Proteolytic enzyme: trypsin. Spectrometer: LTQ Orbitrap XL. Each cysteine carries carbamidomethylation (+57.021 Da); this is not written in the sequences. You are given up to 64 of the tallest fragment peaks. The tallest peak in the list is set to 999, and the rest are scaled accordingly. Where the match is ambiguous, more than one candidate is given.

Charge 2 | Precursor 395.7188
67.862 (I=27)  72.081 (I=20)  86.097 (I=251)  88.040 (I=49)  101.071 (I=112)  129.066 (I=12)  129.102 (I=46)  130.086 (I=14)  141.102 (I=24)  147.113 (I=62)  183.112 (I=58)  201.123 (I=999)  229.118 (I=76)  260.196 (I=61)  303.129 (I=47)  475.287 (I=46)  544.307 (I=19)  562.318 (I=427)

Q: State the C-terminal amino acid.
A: Lysine, symbol K.

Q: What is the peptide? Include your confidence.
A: DLSSQLK
ID confidence: 98%

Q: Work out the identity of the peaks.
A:
147.11,y1 +K
260.20,y2 +L
475.29,y4 +SQ
562.32,y5 +S
229.12,b2 +DL
129.10,y1-H2O
130.09,y1-NH3
544.31,y5-H2O
88.04,a1
201.12,a2
303.13,int(SSQ)
86.10,immonium L/I
101.07,immonium Q

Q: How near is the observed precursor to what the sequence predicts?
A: The expected m/z is 395.7189, making the error -0.2 ppm.